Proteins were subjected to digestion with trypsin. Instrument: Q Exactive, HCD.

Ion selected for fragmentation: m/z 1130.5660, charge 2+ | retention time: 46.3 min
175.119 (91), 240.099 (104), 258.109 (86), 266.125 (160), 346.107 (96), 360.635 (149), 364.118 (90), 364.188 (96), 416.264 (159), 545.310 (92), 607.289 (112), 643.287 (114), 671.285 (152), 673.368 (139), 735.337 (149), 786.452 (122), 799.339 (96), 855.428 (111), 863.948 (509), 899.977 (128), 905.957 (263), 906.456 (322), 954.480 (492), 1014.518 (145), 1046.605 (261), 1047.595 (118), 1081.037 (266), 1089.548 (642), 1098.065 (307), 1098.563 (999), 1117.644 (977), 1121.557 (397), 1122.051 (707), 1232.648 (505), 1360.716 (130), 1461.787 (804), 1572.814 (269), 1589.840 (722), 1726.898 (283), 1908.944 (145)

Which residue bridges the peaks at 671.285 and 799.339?
They sit 128.054 apart, and that matches glutamine (Q) (residue mass 128.059).

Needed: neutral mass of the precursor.
It is 2259.117 Da, since (m/z − 1.00728) × 2 gives that value.

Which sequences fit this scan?
ESM[Oxidation]VAHQTQN[Deamidated]AFLLQEIQR
Confidence: 95%
Other contenders: ESM[Oxidation]VAHQTQ[Deamidated]NAFLLQEIQR 5%

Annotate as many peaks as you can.
mz,ion
175.12,y1
240.10,int QE-H2O
258.11,int QE
266.13,int HQ
346.11,b3-H2O
364.12,b3
416.26,y3
545.31,y4
607.29,b6-CH4SO
643.29,a6
671.29,b6
673.37,y5
786.45,y6
799.34,b7
855.43,y14-NH3 2+
863.95,y14 2+
1046.61,y8
1098.56,parent-CH4SO 2+
1117.64,y9
1121.56,parent-H2O 2+
1122.05,parent-NH3 2+
1232.65,y10
1360.72,y11
1461.79,y12
1572.81,y13-NH3
1589.84,y13
1726.90,y14